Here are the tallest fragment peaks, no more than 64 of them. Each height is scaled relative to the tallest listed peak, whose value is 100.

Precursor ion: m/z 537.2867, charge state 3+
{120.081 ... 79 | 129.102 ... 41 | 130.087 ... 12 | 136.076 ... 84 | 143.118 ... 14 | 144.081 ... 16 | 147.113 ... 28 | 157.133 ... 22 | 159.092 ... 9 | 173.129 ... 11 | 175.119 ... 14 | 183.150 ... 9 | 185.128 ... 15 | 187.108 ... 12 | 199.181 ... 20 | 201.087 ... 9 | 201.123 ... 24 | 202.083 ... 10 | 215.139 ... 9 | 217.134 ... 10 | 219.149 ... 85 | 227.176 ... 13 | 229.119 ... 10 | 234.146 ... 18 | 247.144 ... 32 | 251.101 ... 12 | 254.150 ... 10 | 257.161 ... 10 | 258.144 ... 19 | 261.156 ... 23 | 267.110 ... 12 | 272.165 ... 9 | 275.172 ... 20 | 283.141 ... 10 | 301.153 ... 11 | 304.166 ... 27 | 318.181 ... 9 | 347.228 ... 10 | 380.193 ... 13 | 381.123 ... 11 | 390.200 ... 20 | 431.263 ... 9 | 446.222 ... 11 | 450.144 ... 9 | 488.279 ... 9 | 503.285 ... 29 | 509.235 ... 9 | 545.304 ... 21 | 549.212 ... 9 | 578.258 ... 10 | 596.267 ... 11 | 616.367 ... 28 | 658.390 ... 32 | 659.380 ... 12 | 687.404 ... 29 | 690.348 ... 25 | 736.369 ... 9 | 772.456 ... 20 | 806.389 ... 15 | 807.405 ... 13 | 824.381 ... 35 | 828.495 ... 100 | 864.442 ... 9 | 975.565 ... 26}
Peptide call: EHLESIDVALLDQK
Est. probability: 0.99
PTMs: none
Elemental formula: C70H116N18O25
Precursor mass error: +1.5 ppm
Bond coverage: 11 of 13
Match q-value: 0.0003
Protein's organism: Psylliodes chrysocephalus
Order not shown by the fragments: E1-H2, I6-D7
What each peak is: 129.10 (y1-H2O+) | 130.09 (y1-NH3+) | 147.11 (y1+) | 257.16 (y2-H2O+) | 258.14 (y2-NH3+) | 267.11 (b2+) | 275.17 (y2+) | 380.19 (b3+) | 390.20 (y3+) | 503.29 (y4+) | 509.24 (b4+) | 578.26 (b5-H2O+) | 596.27 (b5+) | 616.37 (y5+) | 687.40 (y6+) | 824.38 (b7+)
Probably co-isolated: VFGLLNAVNK (2+), giving 247.14 (b2+) | 261.16 (y2+) | 304.17 (b3+) | 431.26 (y4+) | 545.30 (y5+) | 658.39 (y6+) | 828.50 (y8+) | 975.57 (y9+)

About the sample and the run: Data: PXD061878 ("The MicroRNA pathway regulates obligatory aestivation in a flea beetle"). In terms of species, the sample is from Psylliodes chrysocephalus. The peptides result from digestion with trypsin. Data were collected with HCD fragmentation on Q Exactive.